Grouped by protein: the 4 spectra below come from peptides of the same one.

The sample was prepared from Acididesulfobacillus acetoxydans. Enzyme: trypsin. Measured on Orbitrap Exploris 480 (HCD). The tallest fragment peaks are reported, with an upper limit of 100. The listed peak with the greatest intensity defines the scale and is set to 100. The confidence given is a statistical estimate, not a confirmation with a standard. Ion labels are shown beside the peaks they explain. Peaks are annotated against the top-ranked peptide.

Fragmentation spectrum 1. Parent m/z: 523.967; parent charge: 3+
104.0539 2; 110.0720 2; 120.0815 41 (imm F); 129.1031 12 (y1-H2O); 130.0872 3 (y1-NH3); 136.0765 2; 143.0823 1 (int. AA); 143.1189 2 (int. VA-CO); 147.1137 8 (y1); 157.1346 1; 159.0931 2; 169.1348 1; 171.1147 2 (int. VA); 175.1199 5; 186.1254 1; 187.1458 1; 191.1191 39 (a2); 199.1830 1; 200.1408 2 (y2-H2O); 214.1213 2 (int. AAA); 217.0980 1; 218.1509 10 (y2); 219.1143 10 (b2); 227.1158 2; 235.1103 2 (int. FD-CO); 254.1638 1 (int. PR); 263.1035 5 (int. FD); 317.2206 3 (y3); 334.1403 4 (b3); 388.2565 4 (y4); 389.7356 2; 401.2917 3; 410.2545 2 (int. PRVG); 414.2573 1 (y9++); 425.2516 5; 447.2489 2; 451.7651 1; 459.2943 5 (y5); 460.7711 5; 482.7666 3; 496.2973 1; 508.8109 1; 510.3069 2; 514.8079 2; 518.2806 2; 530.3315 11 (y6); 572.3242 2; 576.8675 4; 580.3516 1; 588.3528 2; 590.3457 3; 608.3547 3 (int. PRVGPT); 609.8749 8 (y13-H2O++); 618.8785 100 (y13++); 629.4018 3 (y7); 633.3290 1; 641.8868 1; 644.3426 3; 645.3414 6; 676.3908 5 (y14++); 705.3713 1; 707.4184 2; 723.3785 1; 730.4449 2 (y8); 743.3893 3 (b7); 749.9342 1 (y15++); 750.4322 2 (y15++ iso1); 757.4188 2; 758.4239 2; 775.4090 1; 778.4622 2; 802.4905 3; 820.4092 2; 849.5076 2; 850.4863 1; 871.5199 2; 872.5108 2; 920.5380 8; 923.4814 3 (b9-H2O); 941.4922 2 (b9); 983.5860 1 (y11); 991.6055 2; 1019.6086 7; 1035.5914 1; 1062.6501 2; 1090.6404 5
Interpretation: AFDPRVGPTVAAAVAK (confidence 99%)

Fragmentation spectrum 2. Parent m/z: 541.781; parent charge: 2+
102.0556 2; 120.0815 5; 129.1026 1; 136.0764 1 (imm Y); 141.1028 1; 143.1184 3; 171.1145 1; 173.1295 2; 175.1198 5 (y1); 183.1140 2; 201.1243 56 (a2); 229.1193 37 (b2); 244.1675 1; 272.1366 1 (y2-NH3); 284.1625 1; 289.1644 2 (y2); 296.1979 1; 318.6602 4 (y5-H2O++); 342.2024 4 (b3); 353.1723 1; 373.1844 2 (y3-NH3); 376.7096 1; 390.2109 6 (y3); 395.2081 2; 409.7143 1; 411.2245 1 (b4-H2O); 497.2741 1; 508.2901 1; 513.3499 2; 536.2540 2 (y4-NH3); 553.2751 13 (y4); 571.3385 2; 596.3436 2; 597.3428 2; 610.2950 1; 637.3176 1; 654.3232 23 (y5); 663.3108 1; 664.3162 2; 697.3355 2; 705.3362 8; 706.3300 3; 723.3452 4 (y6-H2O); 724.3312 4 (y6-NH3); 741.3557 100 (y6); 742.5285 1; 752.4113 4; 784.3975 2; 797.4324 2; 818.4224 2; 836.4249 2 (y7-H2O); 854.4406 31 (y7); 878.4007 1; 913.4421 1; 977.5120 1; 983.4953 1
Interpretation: DLISTYTNR (confidence 99%)
Likely also present: KGDPVVFSQDEFPR [z=3] - b5 497.27, b6 596.34, y5 663.31, y7 878.40

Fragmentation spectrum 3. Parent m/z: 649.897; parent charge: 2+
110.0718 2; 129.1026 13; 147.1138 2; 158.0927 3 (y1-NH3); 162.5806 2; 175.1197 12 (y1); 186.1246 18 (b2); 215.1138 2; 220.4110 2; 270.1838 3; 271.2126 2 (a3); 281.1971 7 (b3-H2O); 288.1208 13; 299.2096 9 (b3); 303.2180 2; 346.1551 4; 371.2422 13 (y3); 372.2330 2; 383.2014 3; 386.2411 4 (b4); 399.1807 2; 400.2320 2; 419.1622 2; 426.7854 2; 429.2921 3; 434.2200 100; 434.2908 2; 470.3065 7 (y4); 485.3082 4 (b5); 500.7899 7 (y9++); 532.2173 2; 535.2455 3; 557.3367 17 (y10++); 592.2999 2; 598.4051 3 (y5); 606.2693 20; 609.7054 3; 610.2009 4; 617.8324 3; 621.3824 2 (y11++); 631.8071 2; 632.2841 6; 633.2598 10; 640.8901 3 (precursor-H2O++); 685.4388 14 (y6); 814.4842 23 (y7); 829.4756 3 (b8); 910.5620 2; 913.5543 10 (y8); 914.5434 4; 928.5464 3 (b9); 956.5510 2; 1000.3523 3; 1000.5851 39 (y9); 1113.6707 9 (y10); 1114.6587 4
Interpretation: GKISVESKVPVR (confidence 99%)

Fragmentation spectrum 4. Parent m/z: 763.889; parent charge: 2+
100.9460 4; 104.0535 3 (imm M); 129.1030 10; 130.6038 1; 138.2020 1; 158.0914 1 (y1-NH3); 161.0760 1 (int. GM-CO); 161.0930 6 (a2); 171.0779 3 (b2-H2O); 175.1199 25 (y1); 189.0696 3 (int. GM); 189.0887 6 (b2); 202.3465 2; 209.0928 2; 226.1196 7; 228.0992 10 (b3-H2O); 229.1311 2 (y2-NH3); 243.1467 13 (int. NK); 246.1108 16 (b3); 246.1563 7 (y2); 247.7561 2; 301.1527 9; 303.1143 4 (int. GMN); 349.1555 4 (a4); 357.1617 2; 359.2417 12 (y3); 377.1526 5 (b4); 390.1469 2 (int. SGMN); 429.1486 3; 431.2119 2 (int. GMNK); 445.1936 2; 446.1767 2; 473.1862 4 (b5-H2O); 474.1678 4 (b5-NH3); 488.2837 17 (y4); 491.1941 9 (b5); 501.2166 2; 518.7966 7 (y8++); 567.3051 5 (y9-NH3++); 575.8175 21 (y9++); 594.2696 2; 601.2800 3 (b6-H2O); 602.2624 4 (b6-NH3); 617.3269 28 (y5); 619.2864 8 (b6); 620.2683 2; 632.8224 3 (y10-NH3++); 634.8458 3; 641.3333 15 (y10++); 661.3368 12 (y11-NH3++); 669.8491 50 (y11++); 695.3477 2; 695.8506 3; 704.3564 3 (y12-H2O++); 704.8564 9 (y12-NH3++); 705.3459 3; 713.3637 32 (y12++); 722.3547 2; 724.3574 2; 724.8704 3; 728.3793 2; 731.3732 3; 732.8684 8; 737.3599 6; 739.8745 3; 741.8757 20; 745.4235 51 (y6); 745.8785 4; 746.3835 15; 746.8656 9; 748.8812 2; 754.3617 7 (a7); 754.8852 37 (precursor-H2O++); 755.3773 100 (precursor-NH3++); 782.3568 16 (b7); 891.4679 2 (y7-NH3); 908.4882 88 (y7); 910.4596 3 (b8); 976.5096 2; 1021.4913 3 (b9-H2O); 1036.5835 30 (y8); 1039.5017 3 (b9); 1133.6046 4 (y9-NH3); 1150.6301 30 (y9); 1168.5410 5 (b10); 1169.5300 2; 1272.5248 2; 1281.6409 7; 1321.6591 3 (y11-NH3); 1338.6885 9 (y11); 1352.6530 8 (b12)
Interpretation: TSGMNKYKEEIAR (confidence 99%)

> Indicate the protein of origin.
Malate dehydrogenase (Oxaloacetate-decarboxylating) (DEACI_2825, A0A8S0XCG2).

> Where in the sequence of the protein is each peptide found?
GKISVESKVPVR (16-27), DLISTYTNR (52-60), TSGMNKYKEEIAR (225-237), AFDPRVGPTVAAAVAK (366-381).

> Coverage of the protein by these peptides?
A total of 50 of 409 residues (12%).